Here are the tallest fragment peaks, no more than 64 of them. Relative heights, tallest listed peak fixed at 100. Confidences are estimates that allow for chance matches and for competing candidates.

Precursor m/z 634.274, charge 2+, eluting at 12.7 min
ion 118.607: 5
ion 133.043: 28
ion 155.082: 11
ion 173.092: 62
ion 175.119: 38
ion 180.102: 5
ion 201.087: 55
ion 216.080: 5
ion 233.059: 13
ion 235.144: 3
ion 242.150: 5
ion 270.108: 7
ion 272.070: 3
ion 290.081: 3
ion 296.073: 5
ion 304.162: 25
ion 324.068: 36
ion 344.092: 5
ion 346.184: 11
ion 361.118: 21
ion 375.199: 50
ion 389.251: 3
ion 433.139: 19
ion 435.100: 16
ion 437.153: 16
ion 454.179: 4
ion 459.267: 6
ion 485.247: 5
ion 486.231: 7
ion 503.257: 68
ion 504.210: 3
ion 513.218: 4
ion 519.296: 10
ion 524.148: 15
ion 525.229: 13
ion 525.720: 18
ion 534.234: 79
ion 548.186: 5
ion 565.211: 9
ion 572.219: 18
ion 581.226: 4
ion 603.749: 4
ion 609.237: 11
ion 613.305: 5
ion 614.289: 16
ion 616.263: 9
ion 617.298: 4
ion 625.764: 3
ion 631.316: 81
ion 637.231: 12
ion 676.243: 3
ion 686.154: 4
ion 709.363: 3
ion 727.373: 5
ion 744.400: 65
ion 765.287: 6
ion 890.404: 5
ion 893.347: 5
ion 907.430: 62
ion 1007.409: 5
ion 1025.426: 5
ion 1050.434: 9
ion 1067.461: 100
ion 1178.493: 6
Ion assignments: y1 +R = 175.119, y2 +E = 304.162, y3 +A = 375.199, y4 +Q = 503.257, y5 +Q = 631.316, y6 +L = 744.400, y7 +M(+31.99) = 907.430, y8 +C(+57.02) = 1067.461, y8^2 = 534.234, b2 +AE = 201.087, b3 +C(+57.02) = 361.118, b4 +M(+31.99) = 524.148, b5 +L = 637.231, b6 +Q = 765.287, b7 +Q = 893.347, y4-H2O = 485.247, y4-NH3 = 486.231, y5-H2O = 613.305, y5-NH3 = 614.289, y6-NH3 = 727.373, y7-NH3 = 890.404, y8-NH3 = 1050.434, y8-H2O^2 = 525.229, y8-NH3^2 = 525.720, y9-H2O = 1178.493, a2 = 173.092, a5 = 609.237, precursor-NH3^2 = 625.764, internal LQ = 242.150, internal EC(+57.02)-H2O = 272.070, internal EC(+57.02) = 290.081, internal C(+57.02)M(+31.99)-CO = 296.073, internal C(+57.02)M(+31.99) = 324.068, internal C(+57.02)M(+31.99)L = 437.153, internal C(+57.02)M(+31.99)LQ = 565.211, C(cam) immonium = 133.043
Candidates, best first:
- AEC(+57.02)M(+31.99)LQQAER, 90%
Modified residues: carbamidomethylation on C3 and dioxidation on M4; Molecular formula: C48H82N16O20S2; Calculated monoisotopic mass: 1266.5333 Da; Backbone bonds with an ion: 8 of 9; Protein: Plastin-2 (LCP1, P13796); Residues: 334-343; Species: Homo sapiens; Neutral mass: 1266.533 Da; Stretches of unproven order: A1-E2

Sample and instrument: Sampled organism(s): Homo sapiens. Sample details: material: PBMC-derived macrophages; treatment: untreated; time: 48 h; medium: RPMI-1640 with 5% human serum and M-CSF. Peptides were generated by digestion with trypsin. MS/MS on Orbitrap Exploris 480, fragmentation by HCD.